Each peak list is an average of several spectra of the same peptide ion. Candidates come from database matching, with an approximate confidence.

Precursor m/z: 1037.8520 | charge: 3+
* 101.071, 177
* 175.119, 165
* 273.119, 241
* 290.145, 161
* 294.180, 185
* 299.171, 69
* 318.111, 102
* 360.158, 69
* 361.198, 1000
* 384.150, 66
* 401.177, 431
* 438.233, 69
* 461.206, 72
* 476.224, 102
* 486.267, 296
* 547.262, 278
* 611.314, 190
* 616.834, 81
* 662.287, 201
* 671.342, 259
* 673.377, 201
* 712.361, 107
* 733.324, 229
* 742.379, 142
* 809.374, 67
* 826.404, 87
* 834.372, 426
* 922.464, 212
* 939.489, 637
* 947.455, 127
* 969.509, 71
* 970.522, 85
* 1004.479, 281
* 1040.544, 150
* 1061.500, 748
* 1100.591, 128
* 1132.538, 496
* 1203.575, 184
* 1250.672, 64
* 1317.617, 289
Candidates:
* SGQQPITNIPLTIMDAIN(+0.98)AAGGLTADADWR, probability 0.90
* SGQQPITN(+0.98)IPLTIMDAINAAGGLTADADWR, probability 0.10
Too few site-determining ions to place the modification firmly.
Modified residues: deamidation on N18 | Calculated mass: 3110.5343 Da | Matched intensity: 79% | Protein match: Putative polysaccharide export protein GfcE (gfcE, P0A932) | Species: Escherichia coli
Peak identities, assuming the first: {"Q immonium": 101.071, "y1": 175.119, "b3": 273.119, "internal AGGL": 299.171, "internal MDA": 318.111, "internal IMD": 360.158, "y2": 361.198, "b4-17": 384.150, "b4": 401.177, "internal TIMD": 461.206, "y3": 476.224, "y4": 547.262, "b6": 611.314, "y5": 662.287, "internal PLTIMD": 671.342, "b7": 712.361, "y6": 733.324, "y16^2": 809.374, "b8": 826.404, "y7": 834.372, "b9-17": 922.464, "b9": 939.489, "y8": 947.455, "y9": 1004.479, "y10": 1061.500, "y11": 1132.538, "y12": 1203.575, "b12": 1250.672}

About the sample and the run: organism=Escherichia coli. Acquired with HCD fragmentation.